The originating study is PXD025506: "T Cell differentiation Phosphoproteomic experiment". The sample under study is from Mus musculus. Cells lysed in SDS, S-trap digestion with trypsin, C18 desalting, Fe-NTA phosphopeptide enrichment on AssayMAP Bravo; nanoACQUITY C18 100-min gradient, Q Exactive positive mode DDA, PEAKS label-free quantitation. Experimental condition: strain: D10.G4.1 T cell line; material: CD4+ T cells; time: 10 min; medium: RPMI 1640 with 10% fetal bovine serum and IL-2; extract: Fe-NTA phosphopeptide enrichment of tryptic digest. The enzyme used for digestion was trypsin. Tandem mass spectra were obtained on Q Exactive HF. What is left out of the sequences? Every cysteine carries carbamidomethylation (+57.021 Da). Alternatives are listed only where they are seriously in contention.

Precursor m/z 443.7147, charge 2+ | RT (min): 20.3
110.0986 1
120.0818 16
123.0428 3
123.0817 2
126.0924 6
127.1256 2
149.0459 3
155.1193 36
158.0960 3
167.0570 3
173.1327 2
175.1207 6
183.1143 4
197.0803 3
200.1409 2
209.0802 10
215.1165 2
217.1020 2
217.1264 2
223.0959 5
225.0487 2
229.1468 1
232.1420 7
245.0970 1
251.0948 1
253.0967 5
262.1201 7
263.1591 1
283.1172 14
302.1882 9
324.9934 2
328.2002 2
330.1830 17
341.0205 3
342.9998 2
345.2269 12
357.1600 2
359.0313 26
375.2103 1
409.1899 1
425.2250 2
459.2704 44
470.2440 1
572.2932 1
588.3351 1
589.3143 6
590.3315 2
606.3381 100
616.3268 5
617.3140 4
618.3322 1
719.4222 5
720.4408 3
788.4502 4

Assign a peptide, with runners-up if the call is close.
{"S(ph)IFNLGR": 0.99}

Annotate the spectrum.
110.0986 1 ?
120.0818 16 immonium F
123.0428 3 ?
123.0817 2 ?
126.0924 6 ?
127.1256 2 ?
149.0459 3 ?
155.1193 36 ?
158.0960 3 y1-NH3
167.0570 3 ?
173.1327 2 ?
175.1207 6 y1
183.1143 4 b2-H3PO4
197.0803 3 ?
200.1409 2 ?
209.0802 10 ?
215.1165 2 y2-NH3
217.1020 2 ?
217.1264 2 ?
223.0959 5 ?
225.0487 2 ?
229.1468 1 ?
232.1420 7 y2
245.0970 1 ?
251.0948 1 ?
253.0967 5 a2
262.1201 7 int. FN
263.1591 1 ?
283.1172 14 ?
302.1882 9 ?
324.9934 2 ?
328.2002 2 y3-NH3
330.1830 17 b3-H3PO4
341.0205 3 ?
342.9998 2 ?
345.2269 12 y3
357.1600 2 ?
359.0313 26 ?
375.2103 1 ?
409.1899 1 ?
425.2250 2 ?
459.2704 44 y4
470.2440 1 ?
572.2932 1 ?
588.3351 1 ?
589.3143 6 y5-NH3
590.3315 2 ?
606.3381 100 y5
616.3268 5 ?
617.3140 4 ?
618.3322 1 ?
719.4222 5 y6
720.4408 3 ?
788.4502 4 ?

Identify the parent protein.
Rho GTPase-activating protein 30 (Arhgap30, Q640N3), residues 292 to 298; number of other genes with the same peptide: 1.

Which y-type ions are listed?
y1, y2, y3, y4, y5 and y6.

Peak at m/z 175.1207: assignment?
The signal at m/z 175.1207 corresponds to y1, namely the last residue (R), charge 1+.

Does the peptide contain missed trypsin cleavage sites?
It has none.